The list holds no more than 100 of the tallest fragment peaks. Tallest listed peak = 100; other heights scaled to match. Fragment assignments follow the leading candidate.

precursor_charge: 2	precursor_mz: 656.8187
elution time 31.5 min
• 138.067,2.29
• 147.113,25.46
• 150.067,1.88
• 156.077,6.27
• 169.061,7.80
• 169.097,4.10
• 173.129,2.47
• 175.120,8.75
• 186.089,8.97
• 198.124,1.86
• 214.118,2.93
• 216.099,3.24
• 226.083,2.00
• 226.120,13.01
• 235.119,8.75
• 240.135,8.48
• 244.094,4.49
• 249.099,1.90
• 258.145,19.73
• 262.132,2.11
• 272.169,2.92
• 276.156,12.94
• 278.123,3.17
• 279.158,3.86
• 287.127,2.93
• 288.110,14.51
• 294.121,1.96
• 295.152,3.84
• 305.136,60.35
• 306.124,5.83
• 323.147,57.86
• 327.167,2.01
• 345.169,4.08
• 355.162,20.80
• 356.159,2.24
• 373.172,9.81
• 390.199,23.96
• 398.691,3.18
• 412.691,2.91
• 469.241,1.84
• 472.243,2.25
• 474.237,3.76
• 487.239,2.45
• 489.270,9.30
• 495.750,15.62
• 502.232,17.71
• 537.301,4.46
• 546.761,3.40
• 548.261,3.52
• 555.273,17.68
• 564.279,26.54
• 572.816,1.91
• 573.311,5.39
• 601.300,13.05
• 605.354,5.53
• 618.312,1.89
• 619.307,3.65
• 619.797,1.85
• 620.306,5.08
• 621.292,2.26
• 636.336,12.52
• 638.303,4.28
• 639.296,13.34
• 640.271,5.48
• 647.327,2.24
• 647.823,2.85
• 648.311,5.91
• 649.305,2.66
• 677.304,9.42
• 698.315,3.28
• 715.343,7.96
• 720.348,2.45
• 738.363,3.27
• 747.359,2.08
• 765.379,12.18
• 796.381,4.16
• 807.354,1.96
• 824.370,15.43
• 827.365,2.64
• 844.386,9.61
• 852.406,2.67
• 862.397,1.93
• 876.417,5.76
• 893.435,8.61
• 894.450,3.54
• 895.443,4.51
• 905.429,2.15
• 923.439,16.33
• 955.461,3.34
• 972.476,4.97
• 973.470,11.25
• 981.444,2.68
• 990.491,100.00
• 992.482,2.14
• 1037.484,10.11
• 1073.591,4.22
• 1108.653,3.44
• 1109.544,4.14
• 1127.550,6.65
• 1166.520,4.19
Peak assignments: y1 = 147.11; y2 = 276.16; y3 = 390.20; y4 = 489.27; y5 = 636.34; y6 = 765.38; y7 = 893.44; y8 = 990.49; y8++ = 495.75; y9 = 1127.55; y9++ = 564.28; b2 = 186.09; b3 = 323.15; b5 = 548.26; b6 = 677.30; b7 = 824.37; b7++ = 412.69; b8 = 923.44; b9 = 1037.48; b10 = 1166.52; y2-H2O = 258.15; y3-NH3 = 373.17; y4-NH3 = 472.24; y5-NH3 = 619.31; y7-NH3 = 876.42; y8-H2O = 972.48; y8-NH3 = 973.47; y8-NH3++ = 487.24; y9-H2O = 1109.54; y9-H2O++ = 555.27; y10-NH3++ = 619.80; b2-NH3 = 169.06; b3-H2O = 305.14; b3-NH3 = 306.12; b8-H2O = 905.43; a3 = 295.15; a6 = 649.31; a7 = 796.38; a8 = 895.44; p-NH3++ = 648.31; internal-PQ-CO = 198.12; internal-VN = 214.12; internal-NE-CO = 216.10; internal-NE-H2O = 226.08; internal-PQ = 226.12; internal-HP = 235.12; internal-NE = 244.09; internal-PQE = 355.16; internal-PQEF = 502.23; internal-PQEFV = 601.30; internal-PQEFVN = 715.34
Ranking:
#1 GQHPQEFVNEK, probability 99%
Modifications: none
Molecular formula: C57H85N17O19
Error: +1.6 ppm
Cleavages seen: 9 of 10
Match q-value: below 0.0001
Neutral mass: 1311.623 Da
Order not shown by the fragments: G1-Q2

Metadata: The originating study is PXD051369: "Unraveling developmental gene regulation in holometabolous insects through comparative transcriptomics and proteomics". The analysed material came from Bombyx mori. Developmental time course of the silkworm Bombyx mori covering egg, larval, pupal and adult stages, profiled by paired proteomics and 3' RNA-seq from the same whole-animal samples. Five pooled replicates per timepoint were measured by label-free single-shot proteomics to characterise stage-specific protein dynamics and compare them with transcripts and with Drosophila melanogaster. Sample conditions: material: whole animal; time: pupa, day 3 post-pupation; stage: pupa. Digestion protease: trypsin. The measurements used Orbitrap Exploris 480 as the mass spectrometer and HCD for fragmentation.